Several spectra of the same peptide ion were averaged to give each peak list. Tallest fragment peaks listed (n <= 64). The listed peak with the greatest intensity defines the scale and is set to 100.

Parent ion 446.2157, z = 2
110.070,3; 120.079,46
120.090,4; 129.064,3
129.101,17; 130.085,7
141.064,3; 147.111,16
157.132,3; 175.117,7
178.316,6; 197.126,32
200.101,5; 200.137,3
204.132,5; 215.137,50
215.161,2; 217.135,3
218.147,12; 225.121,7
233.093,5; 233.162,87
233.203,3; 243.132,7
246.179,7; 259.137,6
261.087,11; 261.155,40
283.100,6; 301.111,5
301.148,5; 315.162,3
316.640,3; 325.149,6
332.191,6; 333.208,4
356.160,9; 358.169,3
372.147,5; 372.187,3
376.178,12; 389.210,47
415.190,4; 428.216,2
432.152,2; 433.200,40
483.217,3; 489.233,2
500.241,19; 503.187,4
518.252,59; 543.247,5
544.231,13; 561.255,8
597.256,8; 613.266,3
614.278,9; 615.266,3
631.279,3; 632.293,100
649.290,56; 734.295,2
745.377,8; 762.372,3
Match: ELMEGNAK
Assignment confidence: 65%
Lower-ranked matches: EIMEGNAK, 35%
Peak labels, taking the likeliest candidate:
y1-H2O 129.101
y1-NH3 130.085
y1 147.111
y2-H2O 200.137
a2 215.137
y2 218.147
b2-H2O 225.121
internal ME-CO 233.093
b2 243.132
internal ME 261.087
internal EGN-H2O 283.100
internal EGN 301.111
y3-NH3 315.162
y6²⁺ 325.149
y3 332.191
b3-H2O 356.160
internal EGNA 372.147
y4-NH3 372.187
y4 389.210
internal MEGN 432.152
y5-H2O 500.241
y5 518.252
y6-H2O 631.279
y6 649.290
y7 762.372

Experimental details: Sampled organism(s): Escherichia coli. Fragmentation mode: HCD.